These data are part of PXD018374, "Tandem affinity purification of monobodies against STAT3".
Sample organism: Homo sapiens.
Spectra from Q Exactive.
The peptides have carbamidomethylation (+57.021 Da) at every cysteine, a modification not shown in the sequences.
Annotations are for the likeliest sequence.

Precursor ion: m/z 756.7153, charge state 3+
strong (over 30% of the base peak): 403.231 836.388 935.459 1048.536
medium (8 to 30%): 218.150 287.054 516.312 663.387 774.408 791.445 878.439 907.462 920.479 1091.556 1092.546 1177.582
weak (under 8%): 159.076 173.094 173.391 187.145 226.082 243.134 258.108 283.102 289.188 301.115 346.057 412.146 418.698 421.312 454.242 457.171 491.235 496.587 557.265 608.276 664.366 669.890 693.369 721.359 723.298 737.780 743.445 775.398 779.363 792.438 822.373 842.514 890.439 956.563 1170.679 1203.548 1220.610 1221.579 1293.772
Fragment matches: no ion series assigned
Interpretation: none found
Neutral mass: 2267.124 Da